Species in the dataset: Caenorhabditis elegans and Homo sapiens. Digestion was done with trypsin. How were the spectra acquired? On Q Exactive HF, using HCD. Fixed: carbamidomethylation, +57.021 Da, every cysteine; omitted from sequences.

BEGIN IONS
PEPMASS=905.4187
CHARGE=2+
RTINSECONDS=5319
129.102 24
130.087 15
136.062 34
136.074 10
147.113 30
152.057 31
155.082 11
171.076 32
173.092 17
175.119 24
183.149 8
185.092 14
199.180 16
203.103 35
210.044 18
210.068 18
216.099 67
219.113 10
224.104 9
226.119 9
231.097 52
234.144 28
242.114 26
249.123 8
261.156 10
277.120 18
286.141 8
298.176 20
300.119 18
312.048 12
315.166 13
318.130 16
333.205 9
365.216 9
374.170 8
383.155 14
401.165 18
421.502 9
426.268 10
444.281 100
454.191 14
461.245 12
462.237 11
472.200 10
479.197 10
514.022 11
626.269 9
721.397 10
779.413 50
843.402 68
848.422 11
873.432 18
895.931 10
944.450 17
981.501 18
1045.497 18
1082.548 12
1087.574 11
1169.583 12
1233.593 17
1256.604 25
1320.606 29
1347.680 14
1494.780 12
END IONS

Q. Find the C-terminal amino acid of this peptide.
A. K, that is, lysine.

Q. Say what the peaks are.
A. 147.113 -> y1, 365.216 -> y3, 843.402 -> y7, 944.450 -> y8, 1045.497 -> y9, 1320.606 -> y12, 231.097 -> b2, 318.130 -> b3, 129.102 -> y1-H2O, 130.087 -> y1-NH3, 981.501 -> y9-CH4SO, 1082.548 -> y10-CH4SO, 1169.583 -> y11-CH4SO, 1256.604 -> y12-CH4SO, 300.119 -> b3-H2O, 401.165 -> b4-H2O, 472.200 -> b5-H2O, 203.103 -> a2, 286.141 -> int. TPS, 479.197 -> int. PSFM[Oxidation]

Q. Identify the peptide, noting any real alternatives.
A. TESTASSTTTPSFM[Oxidation]FAK
Est. probability: 0.99